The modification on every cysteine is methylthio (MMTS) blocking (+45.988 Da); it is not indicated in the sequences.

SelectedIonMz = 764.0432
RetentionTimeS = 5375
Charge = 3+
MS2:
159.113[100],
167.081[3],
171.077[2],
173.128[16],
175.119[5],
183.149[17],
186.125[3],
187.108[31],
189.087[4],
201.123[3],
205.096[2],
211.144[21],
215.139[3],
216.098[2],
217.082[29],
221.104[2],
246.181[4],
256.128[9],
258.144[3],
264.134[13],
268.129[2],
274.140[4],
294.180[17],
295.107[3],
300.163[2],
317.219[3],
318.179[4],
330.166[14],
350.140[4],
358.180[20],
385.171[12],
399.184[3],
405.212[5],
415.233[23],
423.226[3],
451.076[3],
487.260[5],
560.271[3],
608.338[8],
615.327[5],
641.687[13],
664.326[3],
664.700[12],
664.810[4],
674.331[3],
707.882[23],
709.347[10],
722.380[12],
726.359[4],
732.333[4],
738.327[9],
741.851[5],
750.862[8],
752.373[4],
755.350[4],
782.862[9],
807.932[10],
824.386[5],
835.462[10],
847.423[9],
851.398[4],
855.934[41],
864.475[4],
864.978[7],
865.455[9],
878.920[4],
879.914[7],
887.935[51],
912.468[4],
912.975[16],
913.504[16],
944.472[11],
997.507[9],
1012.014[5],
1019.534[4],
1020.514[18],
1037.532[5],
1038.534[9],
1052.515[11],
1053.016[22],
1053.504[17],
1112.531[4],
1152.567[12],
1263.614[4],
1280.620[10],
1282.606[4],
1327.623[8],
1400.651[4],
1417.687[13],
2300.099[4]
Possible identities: {"SVSELPIM[+15.9949]HQDW[+15.9949]LNGKEFK": "90%"}
Mass error: -1.0 ppm
Peaks accounted for: 159.113 a_2, 887.935 y_14(2+), 855.934 y_14-CH4SO(2+), 187.108 b_2, 217.082 SE internal, 1053.016 y_17(2+) iso1, 211.144 LP internal, 358.180 PIM[+15.9949] internal, 1020.514 y_8-NH3, 294.180 y_2, 183.149 LP-CO internal, 330.166 SEL internal, 1417.687 y_11, 385.171 b_4-H2O, 722.380 y_6, 1152.567 y_9, 1052.515 y_17(2+), 944.472 y_15(2+), 709.347 y_11(2+), 1280.620 y_10, 835.462 y_7, 256.128 b_3-H2O, 738.327 PIM[+15.9949]HQD internal, 782.862 y_12(2+), 608.338 y_5, 750.862 y_12-CH4SO(2+), 1037.532 y_8, 405.212 y_3-H2O, 912.468 y_15-CH4SO(2+), 1400.651 y_11-NH3, 878.920 y_14-H2O(2+), 189.087 SE-CO internal, 274.140 b_3, 1263.614 y_10-NH3, 1019.534 y_8-H2O, 423.226 y_3, 258.144 KE internal, 186.125 GK internal

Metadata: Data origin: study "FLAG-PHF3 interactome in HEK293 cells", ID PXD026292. The sample analysed here came from Homo sapiens. The study identifies PHF3 as a reader of the phosphorylated RNA polymerase II C-terminal domain and a regulator of transcription and mRNA stability. This dataset maps the PHF3 interactome: FLAG-tagged PHF3 was transiently expressed in HEK293T cells and immunoprecipitated with anti-FLAG beads, with empty-vector immunoprecipitations as controls, across several independent experiments. Sample conditions: strain: HEK293T; material: cells (anti-FLAG immunoprecipitate); treatment: empty vector control; time: 48 h after transfection; extract: glycine eluate, trypsin digest. Enzyme used for proteolysis: trypsin. MS/MS on Q Exactive, fragmentation by HCD.